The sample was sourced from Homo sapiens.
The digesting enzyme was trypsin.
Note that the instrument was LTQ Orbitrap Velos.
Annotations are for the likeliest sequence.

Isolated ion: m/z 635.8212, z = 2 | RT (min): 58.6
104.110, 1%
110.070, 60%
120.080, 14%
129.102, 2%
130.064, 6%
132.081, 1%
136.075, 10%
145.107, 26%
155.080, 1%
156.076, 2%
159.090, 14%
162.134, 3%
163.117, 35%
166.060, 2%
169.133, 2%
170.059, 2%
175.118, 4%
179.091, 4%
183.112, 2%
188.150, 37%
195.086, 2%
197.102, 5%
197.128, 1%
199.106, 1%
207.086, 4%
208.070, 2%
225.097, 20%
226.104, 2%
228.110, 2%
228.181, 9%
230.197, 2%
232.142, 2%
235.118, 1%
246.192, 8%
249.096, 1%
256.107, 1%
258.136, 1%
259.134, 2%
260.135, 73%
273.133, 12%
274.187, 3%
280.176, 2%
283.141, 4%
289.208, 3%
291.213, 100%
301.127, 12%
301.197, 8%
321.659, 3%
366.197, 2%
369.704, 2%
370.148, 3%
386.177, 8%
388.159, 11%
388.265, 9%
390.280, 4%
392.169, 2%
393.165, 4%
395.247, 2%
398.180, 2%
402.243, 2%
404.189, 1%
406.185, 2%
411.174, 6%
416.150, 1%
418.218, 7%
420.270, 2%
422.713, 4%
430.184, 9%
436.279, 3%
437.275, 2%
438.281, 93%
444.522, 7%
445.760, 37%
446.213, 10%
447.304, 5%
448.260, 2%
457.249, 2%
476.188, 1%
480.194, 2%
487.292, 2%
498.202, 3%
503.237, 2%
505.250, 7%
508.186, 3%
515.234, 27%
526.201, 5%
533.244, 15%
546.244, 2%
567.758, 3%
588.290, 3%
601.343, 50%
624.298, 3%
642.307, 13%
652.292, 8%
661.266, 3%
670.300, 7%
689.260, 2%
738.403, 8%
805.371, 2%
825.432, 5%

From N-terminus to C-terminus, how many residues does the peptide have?
Length: 7 residues.

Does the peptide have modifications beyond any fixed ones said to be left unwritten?
Yes, modified as follows: an iTRAQ 4-plex tag on the N-terminus and an iTRAQ 4-plex tag on K7.

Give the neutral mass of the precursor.
Neutral mass: 1269.628 Da; formula: (m/z − 1.00728) × 2.

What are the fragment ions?
291.213	y1
438.281	y2
260.135	b1
110.070	imm. H
601.343	y3
515.234	b3-H2O
145.107	cleaved tag
225.097	int SH
533.244	b3
159.090	imm. W
120.080	imm. F
642.307	a4
301.127	int HY
273.133	int HY-CO
388.159	int SHY
136.075	imm. Y
446.213	b2
738.403	y4
652.292	b4-H2O
505.250	a3
418.218	a2
670.300	b4
411.174	int WSH
197.102	int SH-CO
825.432	y5
207.086	int SH-H2O
393.165	int WSH-H2O
274.187	y1-NH3
370.148	int SHY-H2O
369.704	y4 2+
420.270	y2-H2O
232.142	a1

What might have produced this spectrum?
[iTRAQ4plex]-DWSHYFK[iTRAQ4plex] (confidence 0.90)